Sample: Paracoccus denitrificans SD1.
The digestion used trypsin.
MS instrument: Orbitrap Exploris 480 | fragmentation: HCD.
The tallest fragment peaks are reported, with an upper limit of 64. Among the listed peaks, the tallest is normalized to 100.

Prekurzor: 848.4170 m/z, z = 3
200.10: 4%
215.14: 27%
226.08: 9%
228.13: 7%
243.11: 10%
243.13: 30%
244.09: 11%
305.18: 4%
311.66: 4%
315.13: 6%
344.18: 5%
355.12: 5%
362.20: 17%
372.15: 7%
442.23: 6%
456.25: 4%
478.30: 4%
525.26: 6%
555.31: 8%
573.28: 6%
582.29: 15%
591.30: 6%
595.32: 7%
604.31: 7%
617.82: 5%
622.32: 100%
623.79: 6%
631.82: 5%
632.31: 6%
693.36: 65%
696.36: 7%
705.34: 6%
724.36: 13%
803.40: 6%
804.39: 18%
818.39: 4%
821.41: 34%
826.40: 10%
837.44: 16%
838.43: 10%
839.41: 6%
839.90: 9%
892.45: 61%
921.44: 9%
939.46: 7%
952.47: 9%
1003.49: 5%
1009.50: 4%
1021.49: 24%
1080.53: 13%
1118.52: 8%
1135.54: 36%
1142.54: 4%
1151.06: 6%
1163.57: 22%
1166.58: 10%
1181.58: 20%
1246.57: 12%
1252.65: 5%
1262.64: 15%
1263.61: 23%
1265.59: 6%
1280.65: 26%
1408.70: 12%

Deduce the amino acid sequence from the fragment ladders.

Precursor: m/z 848.4170; charge: 3+; neutral mass: 2542.229 Da.

The y ions, taken from the C-terminus, build up from water plus a proton (19.018):
y ion 305.18: +286.16 = an unread stretch
y ion 362.20: +57.02 = G
y ion 525.26: +163.06 = Y
y ion 622.32: +97.06 = P
y ion 693.36: +71.04 = A
y ion 821.41: +128.05 = Q
y ion 892.45: +71.04 = A
y ion 1021.49: +129.04 = E
y ion 1135.54: +114.05 = N
The whole peptide (MH+) lies 1407.70 above the last y ion, matching an unread stretch

We read the b series from the N-terminus, starting from a proton (1.007):
b2 243.13: +242.12 = a gap that may be E + L/I, or K + N (this step gives no order)
b3 344.18: +101.05 = T
b ion 724.36: +380.18 = an unread stretch
b ion 837.44: +113.08 = L/I
b ion 952.47: +115.03 = perhaps D
b ion 1009.50: +57.03 = G
b ion 1080.53: +71.03 = A
b ion 1181.58: +101.05 = T
b ion 1280.65: +99.07 = V
b ion 1408.70: +128.05 = Q

These steps get as far as {242.12}T{380.18}L{115.03}GATVQNEAQAPYG{286.16}, leaving the gaps open. L = Leu or Ile.

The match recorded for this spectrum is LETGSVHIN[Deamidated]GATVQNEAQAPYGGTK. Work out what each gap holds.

The gap of 242.12 is LE, calculated 242.127.
The gap of 380.18 is GSVH, calculated 380.181.
The gap of 115.03 is N[Deamidated], calculated 115.027.
The gap of 286.16 is GTK, calculated 286.164.
Total: 2542.230 Da calculated, 2542.229 Da from the precursor.

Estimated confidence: 0.98
Fragment ions: 305.18 -> y3, 362.20 -> y4, 525.26 -> y5, 622.32 -> y6, 311.66 -> y6++, 693.36 -> y7, 821.41 -> y8, 892.45 -> y9, 1021.49 -> y10, 1135.54 -> y11, 1151.06 -> y23++, 243.13 -> b2, 344.18 -> b3, 724.36 -> b7, 837.44 -> b8, 952.47 -> b9, 1009.50 -> b10, 1080.53 -> b11, 1181.58 -> b12, 591.30 -> b12++, 1280.65 -> b13, 1408.70 -> b14, 826.40 -> b16++, 604.31 -> y6-H2O, 803.40 -> y8-H2O, 804.39 -> y8-NH3, 1003.49 -> y10-H2O, 1118.52 -> y11-NH3, 1246.57 -> y12-NH3, 623.79 -> y12-NH3++, 1142.54 -> y23-NH3++, 1163.57 -> b12-H2O, 582.29 -> b12-H2O++, 1262.64 -> b13-H2O, 631.82 -> b13-H2O++, 215.14 -> a2, 1252.65 -> a13, 200.10 -> int AQ, 226.08 -> int NE-H2O, 228.13 -> int VQ, 243.11 -> int QN, 244.09 -> int NE, 315.13 -> int NEA, 372.15 -> int QNE